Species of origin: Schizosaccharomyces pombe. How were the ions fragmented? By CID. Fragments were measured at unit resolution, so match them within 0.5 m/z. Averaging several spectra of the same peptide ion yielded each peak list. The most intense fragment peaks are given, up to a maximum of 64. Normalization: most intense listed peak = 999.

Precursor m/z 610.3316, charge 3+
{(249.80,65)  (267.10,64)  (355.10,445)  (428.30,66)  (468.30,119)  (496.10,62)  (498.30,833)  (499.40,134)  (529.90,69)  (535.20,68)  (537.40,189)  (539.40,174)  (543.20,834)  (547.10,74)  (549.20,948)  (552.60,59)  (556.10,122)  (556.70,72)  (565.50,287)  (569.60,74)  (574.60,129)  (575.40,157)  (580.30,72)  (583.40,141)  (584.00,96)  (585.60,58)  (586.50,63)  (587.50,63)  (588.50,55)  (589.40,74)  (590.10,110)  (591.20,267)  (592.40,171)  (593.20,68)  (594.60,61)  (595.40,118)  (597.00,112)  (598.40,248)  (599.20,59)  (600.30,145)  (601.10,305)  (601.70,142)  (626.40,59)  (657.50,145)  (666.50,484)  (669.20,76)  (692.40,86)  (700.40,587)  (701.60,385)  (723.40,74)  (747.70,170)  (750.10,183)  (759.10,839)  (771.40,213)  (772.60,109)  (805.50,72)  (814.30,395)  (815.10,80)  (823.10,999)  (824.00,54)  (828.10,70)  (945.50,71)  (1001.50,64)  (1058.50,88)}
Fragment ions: 498.30 is y4; 249.80 is y4 2+; 700.40 is y6; 556.10 is y10 2+; 759.10 is y13 2+; 823.10 is y14 2+; 549.20 is y14 3+; 428.30 is b4; 591.20 is b5; 945.50 is b8; 1058.50 is b9; 529.90 is b9 2+; 565.50 is b10 2+; 666.50 is b12 2+; 828.10 is b15 2+; 595.40 is y5-H2O; 692.40 is y12-H2O 2+; 750.10 is y13-H2O 2+; 657.50 is b12-H2O 2+; 600.30 is b11-NH3 2+ or b11-H2O 2+; 771.40 is y7 or b14 2+; 499.40 is y4 iso1
Suggested sequence: ALQDYKPELASDPIIR (0.99)
Modified residues: none
Elemental formula: C82H133N21O26
Protein: Probable 26S proteasome regulatory subunit rpn6 (rpn6, Q9P7S2)
Protein positions: 303-318
Residues the ladder does not order: A1-L2, P7-E8, S11-D12, P13-I15